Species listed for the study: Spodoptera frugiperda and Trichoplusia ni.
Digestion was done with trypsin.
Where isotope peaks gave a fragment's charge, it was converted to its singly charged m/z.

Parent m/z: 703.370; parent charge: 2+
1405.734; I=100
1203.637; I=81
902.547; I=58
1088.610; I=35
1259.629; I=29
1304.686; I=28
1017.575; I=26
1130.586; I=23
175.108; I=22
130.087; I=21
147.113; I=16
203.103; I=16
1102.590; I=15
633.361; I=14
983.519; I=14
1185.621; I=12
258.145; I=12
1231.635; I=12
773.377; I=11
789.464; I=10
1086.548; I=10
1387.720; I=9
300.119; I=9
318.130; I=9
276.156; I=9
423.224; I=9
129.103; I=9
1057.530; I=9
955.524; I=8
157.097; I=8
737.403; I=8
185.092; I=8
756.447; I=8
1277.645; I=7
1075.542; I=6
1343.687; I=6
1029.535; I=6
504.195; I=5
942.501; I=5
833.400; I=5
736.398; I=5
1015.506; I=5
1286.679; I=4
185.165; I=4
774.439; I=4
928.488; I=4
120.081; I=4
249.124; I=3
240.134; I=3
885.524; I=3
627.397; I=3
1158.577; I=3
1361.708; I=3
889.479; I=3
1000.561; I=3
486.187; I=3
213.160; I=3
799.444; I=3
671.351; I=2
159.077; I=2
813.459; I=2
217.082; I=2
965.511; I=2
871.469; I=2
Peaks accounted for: 147.113 = y1 +K; 276.156 = y2 +E; 423.224 = y3 +F; 633.361 = y5 +PL; 789.464 = y6 +R; 902.547 = y7 +L; 1017.575 = y8 +D; 1088.610 = y9 +A; 1203.637 = y10 +D; 1304.686 = y11 +T; 203.103 = b2 +TT; 318.130 = b3 +D; 504.195 = b5 +AD; 773.377 = b7 +LR; 983.519 = b9 +PL; 1130.586 = b10 +F; 1259.629 = b11 +E; 129.103 = y1-H2O; 130.087 = y1-NH3; 258.145 = y2-H2O; 885.524 = y7-NH3; 1185.621 = y10-H2O; 1286.679 = y11-H2O; 185.092 = b2-H2O; 300.119 = b3-H2O; 486.187 = b5-H2O; 965.511 = b9-H2O; 175.108 = a2; 955.524 = a9; 1102.590 = a10; 1231.635 = a11; 1405.734 = p; 217.082 = int TD; 120.081 = imm(F)
Candidates, best first:
  TTDADLRPLFEK (prob. 99%)
Modifications: none
Explained intensity: 82%
Cleavages seen: 10 of 11
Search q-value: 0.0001
Precursor neutral mass: 1404.725 Da
Order not fixed by the main ion series: P8-L9